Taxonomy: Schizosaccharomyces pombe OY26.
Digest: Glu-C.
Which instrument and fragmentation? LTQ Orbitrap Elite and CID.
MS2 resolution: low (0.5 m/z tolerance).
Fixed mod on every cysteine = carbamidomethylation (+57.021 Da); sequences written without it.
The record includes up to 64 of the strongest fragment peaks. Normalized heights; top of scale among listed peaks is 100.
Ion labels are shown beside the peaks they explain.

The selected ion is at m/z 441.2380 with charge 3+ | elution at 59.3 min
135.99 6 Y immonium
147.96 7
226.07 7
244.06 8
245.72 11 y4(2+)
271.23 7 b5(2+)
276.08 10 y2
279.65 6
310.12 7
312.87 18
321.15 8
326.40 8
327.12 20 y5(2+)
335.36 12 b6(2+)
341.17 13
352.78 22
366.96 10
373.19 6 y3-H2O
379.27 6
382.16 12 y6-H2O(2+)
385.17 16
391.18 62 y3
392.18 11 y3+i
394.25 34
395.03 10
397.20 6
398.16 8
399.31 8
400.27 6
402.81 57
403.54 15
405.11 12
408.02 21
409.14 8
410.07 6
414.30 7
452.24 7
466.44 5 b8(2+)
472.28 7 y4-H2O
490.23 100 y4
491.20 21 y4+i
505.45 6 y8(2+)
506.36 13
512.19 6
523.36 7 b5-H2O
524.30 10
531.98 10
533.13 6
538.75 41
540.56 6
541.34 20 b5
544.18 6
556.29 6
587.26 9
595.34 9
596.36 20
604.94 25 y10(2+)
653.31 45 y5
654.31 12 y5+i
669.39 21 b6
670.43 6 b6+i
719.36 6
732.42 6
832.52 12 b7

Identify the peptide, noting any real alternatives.
IKAIDQYVDKE, probability 0.99

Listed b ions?
b5, b6, b7 and b8.

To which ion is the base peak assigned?
Identity of m/z 490.23: y4 - the last 4 residues (VDKE), charge 1+.

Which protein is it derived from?
BAG family molecular chaperone regulator 1A (bag101, O60125), residues 110 to 120.